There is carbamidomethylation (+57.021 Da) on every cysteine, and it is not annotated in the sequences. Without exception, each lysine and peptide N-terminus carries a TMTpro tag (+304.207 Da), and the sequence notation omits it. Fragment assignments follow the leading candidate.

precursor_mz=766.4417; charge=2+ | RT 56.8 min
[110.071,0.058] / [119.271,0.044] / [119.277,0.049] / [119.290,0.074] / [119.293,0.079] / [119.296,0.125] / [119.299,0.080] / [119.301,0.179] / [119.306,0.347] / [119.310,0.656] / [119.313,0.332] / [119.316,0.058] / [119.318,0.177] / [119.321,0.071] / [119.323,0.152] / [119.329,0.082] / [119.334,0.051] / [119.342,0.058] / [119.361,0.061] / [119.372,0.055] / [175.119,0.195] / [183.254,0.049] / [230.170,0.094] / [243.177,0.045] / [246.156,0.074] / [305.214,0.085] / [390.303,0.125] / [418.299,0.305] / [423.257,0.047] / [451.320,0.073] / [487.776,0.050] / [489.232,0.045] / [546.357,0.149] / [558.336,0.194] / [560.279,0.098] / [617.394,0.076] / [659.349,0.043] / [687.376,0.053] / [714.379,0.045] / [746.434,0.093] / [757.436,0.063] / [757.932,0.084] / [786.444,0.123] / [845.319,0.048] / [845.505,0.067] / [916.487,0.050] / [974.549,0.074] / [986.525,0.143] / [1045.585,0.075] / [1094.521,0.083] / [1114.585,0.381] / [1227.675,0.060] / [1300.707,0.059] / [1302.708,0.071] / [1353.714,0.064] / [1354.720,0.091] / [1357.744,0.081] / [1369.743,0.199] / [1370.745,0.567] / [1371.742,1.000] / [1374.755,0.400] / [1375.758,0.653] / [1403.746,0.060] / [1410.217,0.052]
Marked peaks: y(1)+ 175.119 | y(2)+ 246.156 | y(5)+ 558.336 | y(6)+ 687.376 | y(7)+ 786.444 | y(9)+ 986.525 | y(10)+ 1114.585 | b(1)+ 418.299 | b(2)+ 546.357 | b(3)+ 617.394 | b(4)+ 746.434 | b(5)+ 845.505 | b(6)+ 974.549 | b(7)+ 1045.585 | a(1)+ 390.303 | precursor-H2O++ 757.436 | precursor-NH3++ 757.932 | whole tag 305.214
Peptide call: IQAEVEAQLAR
Conf.: confident, 99%
PTMs: only the fixed ones
Chemical formula: C60[13C]7H115N17[15N]2O21
Calculated mass: 1530.8690 Da
Matched intensity: 25%
Backbone bonds with an ion: 9 of 10
Protein: Unconventional myosin-VI (Myo6, Q64331)
Species: Mus musculus
Order not shown by the fragments: Q8-L9

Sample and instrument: The specimen is from Mus musculus. Conditions of this sample: extract: streptavidin-enriched biotinylated proteins. The proteins underwent trypsin digestion. Fragmentation used: HCD.